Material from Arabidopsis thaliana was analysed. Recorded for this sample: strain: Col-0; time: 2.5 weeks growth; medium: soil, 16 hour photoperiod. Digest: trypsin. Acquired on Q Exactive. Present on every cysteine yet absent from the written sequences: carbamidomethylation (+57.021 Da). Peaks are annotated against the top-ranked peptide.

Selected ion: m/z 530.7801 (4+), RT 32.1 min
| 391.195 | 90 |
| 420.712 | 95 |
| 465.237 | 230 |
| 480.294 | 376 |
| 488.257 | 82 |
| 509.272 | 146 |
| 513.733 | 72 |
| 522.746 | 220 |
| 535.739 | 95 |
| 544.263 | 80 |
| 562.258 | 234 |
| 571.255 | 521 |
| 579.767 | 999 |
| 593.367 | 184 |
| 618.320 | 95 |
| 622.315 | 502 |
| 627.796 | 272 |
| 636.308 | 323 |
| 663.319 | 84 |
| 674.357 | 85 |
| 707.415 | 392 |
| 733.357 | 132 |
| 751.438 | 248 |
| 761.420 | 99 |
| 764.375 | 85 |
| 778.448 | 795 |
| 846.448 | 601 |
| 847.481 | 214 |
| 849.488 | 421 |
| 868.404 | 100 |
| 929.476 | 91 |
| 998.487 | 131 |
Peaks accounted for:
y5	593.37
y6 +N	707.42
y7 +A	778.45
y8 +A	849.49
b4	544.26
b8	929.48
b8^2	465.24
b9^2 +D	522.75
b10^2 +N	579.77
b11^2 +I	636.31
b14^2 +AAN	764.38
y7-NH3	761.42
b7-H2O^2	420.71
b9-H2O^2	513.73
b10-NH3^2	571.26
b11-NH3^2	627.80
b12-NH3^2	663.32
Possible peptides:
* SWNRDKAADNIAANLYAVK: fairly high
Modifications: none
Elemental formula: C93H146N28O29
Share of listed intensity explained: 61%
Bond coverage: 8 of 18
Neutral mass: 2119.091 Da